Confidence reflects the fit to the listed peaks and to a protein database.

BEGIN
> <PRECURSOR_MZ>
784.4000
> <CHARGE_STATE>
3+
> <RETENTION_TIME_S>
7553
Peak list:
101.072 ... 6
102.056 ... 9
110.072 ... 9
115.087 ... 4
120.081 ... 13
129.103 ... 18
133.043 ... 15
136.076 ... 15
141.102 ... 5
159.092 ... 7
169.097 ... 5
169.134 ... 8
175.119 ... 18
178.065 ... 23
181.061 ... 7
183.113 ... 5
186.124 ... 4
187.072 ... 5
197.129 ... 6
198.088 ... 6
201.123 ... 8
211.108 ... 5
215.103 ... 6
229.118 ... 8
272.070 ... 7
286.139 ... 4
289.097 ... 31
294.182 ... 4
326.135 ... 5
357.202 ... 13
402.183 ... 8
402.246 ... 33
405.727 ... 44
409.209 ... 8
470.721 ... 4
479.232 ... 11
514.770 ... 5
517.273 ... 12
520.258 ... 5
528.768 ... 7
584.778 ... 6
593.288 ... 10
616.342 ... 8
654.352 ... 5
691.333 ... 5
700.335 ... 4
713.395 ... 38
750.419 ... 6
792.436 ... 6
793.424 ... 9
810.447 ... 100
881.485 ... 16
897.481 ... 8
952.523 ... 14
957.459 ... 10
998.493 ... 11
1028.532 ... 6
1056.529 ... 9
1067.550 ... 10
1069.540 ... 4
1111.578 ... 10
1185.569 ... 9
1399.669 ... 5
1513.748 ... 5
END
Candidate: C[+57.0215]QLGDRLNVEVDAAPPVDLNR (99%)
Intensity explained: 77%
Bond coverage: 14 of 20
Protein's organism: Homo sapiens
Measured neutral mass: 2350.178 Da
Peaks accounted for:
101.07 imm. Q
102.06 imm. E
133.04 a1
141.10 int. AP-CO
169.10 int. AP
169.13 int. PV-CO
175.12 y1
187.07 int. DA
197.13 int. PV
201.12 int. VE-CO
211.11 int. VE-H2O
215.10 int. VD
229.12 int. VE
272.07 b2-NH3
286.14 int. LGD
289.10 b2
294.18 int. PPV
357.20 y6++
402.18 b3
402.25 y3
405.73 y7++
409.21 int. PPVD
470.72 b8-NH3++
479.23 b8++
517.27 y4
520.26 b9-NH3++
528.77 b9++
584.78 b10-NH3++
593.29 b10++
616.34 y5
691.33 b12-H2O++
700.34 b12++
713.40 y6
792.44 y7-H2O
793.42 y7-NH3
810.45 y7
881.49 y8
952.52 y9
957.46 b8
1028.53 a9
1056.53 b9
1067.55 y10
1185.57 b10
1399.67 b12

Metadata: Organism of origin: Homo sapiens. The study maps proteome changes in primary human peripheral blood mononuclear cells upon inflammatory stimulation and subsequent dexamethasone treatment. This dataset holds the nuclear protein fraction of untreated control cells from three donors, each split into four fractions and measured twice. Sample conditions: material: peripheral blood mononuclear cells; treatment: untreated control; extract: nuclear proteins; method: Q Exactive LC-MS/MS. Digestion was done with trypsin. These are HCD spectra.